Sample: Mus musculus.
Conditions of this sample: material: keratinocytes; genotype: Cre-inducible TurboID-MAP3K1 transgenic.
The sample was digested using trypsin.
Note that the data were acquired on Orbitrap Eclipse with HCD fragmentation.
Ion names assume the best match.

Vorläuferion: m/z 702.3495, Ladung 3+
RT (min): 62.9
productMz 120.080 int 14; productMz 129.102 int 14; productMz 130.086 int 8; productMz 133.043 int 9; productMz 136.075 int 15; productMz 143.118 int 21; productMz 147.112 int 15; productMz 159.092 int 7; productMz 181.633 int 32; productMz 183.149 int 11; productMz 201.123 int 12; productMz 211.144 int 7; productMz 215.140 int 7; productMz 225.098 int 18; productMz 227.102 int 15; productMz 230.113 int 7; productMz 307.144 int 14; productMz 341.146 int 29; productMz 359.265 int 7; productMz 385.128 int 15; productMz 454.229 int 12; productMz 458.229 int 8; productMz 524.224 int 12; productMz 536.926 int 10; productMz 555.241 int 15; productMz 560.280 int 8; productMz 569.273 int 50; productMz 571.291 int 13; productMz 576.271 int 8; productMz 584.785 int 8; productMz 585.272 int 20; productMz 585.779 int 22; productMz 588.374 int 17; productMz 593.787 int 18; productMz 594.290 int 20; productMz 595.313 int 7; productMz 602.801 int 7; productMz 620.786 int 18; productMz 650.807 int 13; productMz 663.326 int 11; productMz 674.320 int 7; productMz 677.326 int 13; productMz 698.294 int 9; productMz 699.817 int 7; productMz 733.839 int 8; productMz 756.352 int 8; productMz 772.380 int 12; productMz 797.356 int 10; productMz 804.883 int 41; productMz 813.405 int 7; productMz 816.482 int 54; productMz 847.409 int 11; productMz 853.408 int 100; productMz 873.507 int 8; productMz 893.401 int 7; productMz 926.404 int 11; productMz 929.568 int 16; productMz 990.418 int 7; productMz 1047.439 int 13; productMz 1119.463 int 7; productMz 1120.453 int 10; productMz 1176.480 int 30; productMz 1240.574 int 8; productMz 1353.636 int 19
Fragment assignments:
m/z 147.112: y1
m/z 359.265: y3
m/z 588.374: y5
m/z 816.482: y7
m/z 929.568: y8
m/z 211.144: b2
m/z 772.380: b6
m/z 1047.439: b8
m/z 524.224: b8^2
m/z 1176.480: b9
m/z 129.102: y1-H2O
m/z 130.086: y1-NH3
m/z 183.149: a2
m/z 458.229: int. DLTQ
m/z 120.080: Imm-F
m/z 133.043: Imm-C(cam)
m/z 136.075: Imm-Y
Putative peptide: IPH[Carbamidomethyl]FGYC[Carbamidomethyl]DEIDLTQLVK
Posterior probability: 60%
Also possible: none found